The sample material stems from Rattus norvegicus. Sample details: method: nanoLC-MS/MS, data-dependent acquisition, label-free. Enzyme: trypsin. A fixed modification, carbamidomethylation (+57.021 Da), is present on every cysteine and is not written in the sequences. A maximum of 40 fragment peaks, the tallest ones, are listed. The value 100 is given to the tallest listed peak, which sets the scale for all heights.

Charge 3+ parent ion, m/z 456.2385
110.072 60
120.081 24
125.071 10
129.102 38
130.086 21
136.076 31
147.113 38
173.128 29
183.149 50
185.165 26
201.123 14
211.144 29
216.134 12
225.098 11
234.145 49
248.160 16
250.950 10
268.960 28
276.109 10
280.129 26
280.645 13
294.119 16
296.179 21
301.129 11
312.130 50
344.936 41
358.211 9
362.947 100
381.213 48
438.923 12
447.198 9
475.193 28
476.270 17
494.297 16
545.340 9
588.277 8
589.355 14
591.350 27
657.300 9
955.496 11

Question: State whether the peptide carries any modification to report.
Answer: No, there is none to report.

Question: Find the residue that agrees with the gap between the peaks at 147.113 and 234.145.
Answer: The spacing of 87.032 matches serine (S), whose residue mass is 87.032.

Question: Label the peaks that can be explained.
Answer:
* 110.072 = H immonium
* 183.149 = internal PI-CO
* 312.130 = b3
* 234.145 = y2
* 381.213 = y3
* 147.113 = y1
* 129.102 = y1-H2O
* 136.076 = Y immonium
* 173.128 = internal LS-CO
* 211.144 = internal PI
* 475.193 = b4
* 591.350 = y5
* 120.081 = F immonium
* 296.179 = y5^2
* 130.086 = y1-NH3
* 494.297 = y4
* 294.119 = b3-H2O
* 201.123 = internal LS
* 216.134 = y2-H2O
* 301.129 = internal HY
* 225.098 = internal SH
* 657.300 = b6-H2O
* 358.211 = internal PIF
* 447.198 = a4
* 588.277 = b5

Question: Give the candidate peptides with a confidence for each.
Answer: SSHYLSTPIFSK
Reliability: 99%
Runners-up: none in contention

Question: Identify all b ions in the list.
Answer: b3, b4 and b5.

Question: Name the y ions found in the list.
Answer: y1, y2, y3, y4 and y5.

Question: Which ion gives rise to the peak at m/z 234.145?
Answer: m/z 234.145 is identified as y2, representing the last 2 residues (SK), charge 1+.

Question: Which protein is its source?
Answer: RCG29047, isoform CRA_a (rCG_29047, A6HUX2), residues 25 to 36.